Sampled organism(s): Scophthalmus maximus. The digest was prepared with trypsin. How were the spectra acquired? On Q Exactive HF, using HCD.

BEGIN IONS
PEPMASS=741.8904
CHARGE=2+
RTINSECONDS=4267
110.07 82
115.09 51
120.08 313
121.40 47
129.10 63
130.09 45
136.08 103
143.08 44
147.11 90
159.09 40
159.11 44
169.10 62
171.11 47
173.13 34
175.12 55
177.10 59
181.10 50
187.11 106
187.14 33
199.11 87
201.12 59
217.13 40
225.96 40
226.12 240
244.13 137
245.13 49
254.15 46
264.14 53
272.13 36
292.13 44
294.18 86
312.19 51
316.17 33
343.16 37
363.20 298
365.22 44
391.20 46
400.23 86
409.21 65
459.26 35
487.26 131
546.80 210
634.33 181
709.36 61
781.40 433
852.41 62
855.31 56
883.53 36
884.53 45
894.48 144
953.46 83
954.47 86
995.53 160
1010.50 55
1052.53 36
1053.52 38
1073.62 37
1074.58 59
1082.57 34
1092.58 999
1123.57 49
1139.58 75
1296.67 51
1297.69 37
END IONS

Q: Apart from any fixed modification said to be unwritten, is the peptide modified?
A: No, none.

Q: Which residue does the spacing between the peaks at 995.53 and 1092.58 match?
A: The peaks are 97.05 apart, matching proline (P) with residue mass 97.05.

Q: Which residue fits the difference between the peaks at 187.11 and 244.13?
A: For a gap of 57.02, the match is glycine (G), with residue mass 57.02.

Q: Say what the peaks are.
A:
m/z 175.12: y1
m/z 400.23: y4
m/z 487.26: y5
m/z 634.33: y6
m/z 781.40: y7
m/z 894.48: y8
m/z 995.53: y9
m/z 1092.58: y10
m/z 546.80: y10++
m/z 1296.67: y12
m/z 187.11: b2
m/z 244.13: b3
m/z 391.20: b4
m/z 1074.58: y10-H2O
m/z 169.10: b2-H2O
m/z 226.12: b3-H2O
m/z 159.11: a2
m/z 363.20: a4
m/z 171.11: internal-PT-CO
m/z 181.10: internal-PT-H2O
m/z 199.11: internal-PT
m/z 217.13: internal-FP-CO
m/z 245.13: internal-FP
m/z 292.13: internal-SGF
m/z 294.18: internal-PTI-H2O
m/z 312.19: internal-PTI
m/z 459.26: internal-FPTI
m/z 120.08: imm F

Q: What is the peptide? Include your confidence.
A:
1) VSGFPTIFFSPAGR (99%)

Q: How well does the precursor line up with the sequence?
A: The calculated m/z is 741.8906, so the error is -0.3 ppm.

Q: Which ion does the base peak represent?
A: Ion: y10. m/z: 1092.58. Corresponds to the last 10 residues (PTIFFSPAGR), charge 1+.